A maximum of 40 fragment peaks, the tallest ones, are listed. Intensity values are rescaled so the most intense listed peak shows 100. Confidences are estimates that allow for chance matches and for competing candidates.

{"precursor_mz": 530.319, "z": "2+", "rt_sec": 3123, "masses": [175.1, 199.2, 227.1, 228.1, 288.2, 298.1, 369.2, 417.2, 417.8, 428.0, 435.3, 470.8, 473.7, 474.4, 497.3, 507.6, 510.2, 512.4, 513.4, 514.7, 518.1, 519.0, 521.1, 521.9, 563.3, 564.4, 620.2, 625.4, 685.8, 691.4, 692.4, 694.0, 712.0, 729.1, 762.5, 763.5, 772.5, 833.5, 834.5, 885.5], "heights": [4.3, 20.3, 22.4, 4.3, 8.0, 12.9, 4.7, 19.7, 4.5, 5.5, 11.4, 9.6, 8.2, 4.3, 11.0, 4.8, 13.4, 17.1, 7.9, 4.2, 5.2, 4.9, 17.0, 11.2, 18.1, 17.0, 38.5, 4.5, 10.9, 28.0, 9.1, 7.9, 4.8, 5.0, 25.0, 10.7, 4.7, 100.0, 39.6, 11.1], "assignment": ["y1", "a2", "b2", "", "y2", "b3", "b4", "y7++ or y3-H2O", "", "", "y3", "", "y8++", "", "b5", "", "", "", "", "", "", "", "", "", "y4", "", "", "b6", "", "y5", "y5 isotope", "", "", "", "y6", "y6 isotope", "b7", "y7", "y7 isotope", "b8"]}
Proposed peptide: LLAAQQFIR
Confidence: secure, 99%
Not ruled out: none
Molecular formula: C49H82N14O12
Intensity explained: 65%
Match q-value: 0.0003
Neutral mass: 1058.623 Da
Residues the ladder does not order: none

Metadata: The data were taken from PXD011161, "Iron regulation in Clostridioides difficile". Sample species: Clostridioides difficile 050-P50-2011. Conditions of this sample: material: cells (cytoplasmic proteome); genotype: wild type; treatment: low iron; dose: 0.2 µM iron; time: exponential growth phase; medium: Clostridium difficile minimal medium (CDMM). Enzyme used for proteolysis: trypsin. Instrument used: LTQ Orbitrap Elite. Fragmentation used: CID. MS2 resolution: low (0.5 m/z tolerance).